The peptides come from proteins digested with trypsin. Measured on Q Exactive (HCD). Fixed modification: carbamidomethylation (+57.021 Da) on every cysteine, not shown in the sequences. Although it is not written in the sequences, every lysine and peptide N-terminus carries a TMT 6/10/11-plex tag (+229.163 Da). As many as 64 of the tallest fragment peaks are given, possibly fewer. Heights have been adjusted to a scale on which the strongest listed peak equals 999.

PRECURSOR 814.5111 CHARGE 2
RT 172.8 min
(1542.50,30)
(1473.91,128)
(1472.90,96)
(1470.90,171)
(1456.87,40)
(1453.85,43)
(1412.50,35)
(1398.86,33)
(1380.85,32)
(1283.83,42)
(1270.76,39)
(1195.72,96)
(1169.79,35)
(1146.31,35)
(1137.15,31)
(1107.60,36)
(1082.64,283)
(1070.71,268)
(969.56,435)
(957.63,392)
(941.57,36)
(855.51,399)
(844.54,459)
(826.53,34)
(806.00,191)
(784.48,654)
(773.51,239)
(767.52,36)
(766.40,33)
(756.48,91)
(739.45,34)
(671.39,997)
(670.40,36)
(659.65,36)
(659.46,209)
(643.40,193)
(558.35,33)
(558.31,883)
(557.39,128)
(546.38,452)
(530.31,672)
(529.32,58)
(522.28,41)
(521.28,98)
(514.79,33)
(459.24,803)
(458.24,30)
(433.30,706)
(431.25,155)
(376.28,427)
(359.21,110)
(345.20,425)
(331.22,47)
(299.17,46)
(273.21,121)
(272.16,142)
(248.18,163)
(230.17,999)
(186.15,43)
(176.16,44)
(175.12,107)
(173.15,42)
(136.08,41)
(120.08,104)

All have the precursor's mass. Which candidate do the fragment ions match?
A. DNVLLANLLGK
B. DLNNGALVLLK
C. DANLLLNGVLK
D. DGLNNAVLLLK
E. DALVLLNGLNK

A, peptide DNVLLANLLGK. b and y ions matched to peaks: 19 for A, 3 for B, 3 for C, 3 for D and 4 for E.

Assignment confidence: confident
Fragment matches: 376.28 is y1; 433.30 is y2; 546.38 is y3; 659.46 is y4; 773.51 is y5; 844.54 is y6; 957.63 is y7; 1070.71 is y8; 1169.79 is y9; 1283.83 is y10; 345.20 is b1; 459.24 is b2; 558.31 is b3; 671.39 is b4; 784.48 is b5; 855.51 is b6; 969.56 is b7; 1082.64 is b8; 1195.72 is b9; 756.48 is y5-NH3; 431.25 is a2; 530.31 is a3; 643.40 is a4; 941.57 is a7; 806.00 is precursor-NH3++; 299.17 is int LAN; 230.17 is intact tag